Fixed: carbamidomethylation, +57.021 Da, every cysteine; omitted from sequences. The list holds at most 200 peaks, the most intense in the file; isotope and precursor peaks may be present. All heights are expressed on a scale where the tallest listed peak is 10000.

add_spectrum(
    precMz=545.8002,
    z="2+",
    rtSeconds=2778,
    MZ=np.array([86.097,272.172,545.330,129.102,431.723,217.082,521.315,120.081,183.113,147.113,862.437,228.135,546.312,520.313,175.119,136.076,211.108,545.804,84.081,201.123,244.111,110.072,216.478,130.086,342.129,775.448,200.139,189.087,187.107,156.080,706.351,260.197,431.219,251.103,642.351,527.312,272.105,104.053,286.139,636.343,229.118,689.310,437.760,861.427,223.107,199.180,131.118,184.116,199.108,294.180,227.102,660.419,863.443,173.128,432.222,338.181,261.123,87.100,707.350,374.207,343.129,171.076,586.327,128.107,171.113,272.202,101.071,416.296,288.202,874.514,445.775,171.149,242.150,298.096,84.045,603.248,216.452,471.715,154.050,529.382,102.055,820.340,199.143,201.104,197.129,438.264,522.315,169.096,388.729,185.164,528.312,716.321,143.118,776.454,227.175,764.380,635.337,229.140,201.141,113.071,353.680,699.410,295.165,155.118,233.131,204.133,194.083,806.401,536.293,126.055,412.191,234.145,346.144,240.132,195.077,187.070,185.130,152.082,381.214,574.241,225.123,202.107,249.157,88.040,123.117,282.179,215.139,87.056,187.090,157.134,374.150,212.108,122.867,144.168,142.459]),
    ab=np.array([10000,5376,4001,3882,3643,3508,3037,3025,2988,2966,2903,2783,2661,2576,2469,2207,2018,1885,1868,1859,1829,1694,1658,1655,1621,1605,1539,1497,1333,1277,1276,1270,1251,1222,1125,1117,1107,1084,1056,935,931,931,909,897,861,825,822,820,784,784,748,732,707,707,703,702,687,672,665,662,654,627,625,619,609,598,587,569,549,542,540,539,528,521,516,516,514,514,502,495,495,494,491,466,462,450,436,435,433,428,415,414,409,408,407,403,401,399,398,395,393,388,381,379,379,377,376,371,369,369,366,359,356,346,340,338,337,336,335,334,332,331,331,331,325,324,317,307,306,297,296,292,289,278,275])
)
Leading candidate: SEVDMLKIR (0.99)
Precursor mass error: +0.6 ppm
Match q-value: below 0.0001
Protein: Annexin A2 (Anxa2, P07356)
Observed mass: 1089.586 Da
Peaks accounted for:
m/z 84.05: imm(E-H2O)
m/z 84.08: imm(K-NH3)
m/z 86.10: imm(L/I)
m/z 87.10: imm(L/I) isotope
m/z 88.04: imm(D)
m/z 102.06: imm(E)
m/z 104.05: imm(M)
m/z 175.12: y1
m/z 189.09: a2
m/z 217.08: b2
m/z 288.20: y2
m/z 346.14: int. VDM
m/z 416.30: y3
m/z 437.76: y7²⁺
m/z 438.26: y7²⁺ isotope
m/z 529.38: y4
m/z 660.42: y5
m/z 775.45: y6
m/z 776.45: y6 isotope
m/z 874.51: y7
Probably mixed in: LNPEDPYLK (2+), giving y1 147.11, b2 228.14, y2 260.20, y4 520.31, y5 635.34, y6 764.38, y7 861.43

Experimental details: Sample species: Mus musculus. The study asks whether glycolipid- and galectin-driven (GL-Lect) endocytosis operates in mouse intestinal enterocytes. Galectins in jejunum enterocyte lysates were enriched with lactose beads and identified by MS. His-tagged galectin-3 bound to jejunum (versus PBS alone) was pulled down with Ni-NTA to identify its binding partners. Conditions of this sample: strain: C57BL/6; material: jejunum enterocytes. The digest was prepared with trypsin. The method of fragmentation was HCD.